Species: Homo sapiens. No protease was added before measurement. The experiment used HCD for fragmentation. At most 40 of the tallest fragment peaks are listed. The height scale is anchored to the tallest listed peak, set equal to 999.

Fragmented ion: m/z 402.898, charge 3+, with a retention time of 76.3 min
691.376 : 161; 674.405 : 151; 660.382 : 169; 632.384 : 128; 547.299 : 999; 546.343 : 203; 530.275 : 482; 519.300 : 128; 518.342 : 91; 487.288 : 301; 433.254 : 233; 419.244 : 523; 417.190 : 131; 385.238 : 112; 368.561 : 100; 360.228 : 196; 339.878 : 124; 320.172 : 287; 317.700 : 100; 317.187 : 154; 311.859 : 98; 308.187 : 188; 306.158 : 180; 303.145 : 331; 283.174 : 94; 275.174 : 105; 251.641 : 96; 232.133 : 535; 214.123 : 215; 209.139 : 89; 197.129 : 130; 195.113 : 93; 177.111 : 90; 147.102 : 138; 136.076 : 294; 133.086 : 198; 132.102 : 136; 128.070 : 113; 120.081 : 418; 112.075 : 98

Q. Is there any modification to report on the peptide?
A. No, none.

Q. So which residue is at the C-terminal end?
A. L/I (leucine or isoleucine).

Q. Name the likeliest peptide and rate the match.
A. YRINLQMRL
Confidence: very high, 99%

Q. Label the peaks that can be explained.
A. [(132.10, "y1"), (419.24, "y3"), (320.17, "b2"), (433.25, "b3"), (547.30, "b4"), (660.38, "b5"), (303.15, "b2-17"), (530.28, "b4-17"), (519.30, "a4"), (632.38, "a5"), (136.08, "immonium Y")]

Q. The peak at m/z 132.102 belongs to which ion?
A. The peak at m/z 132.102 is y1: the last residue (L), charge 1+.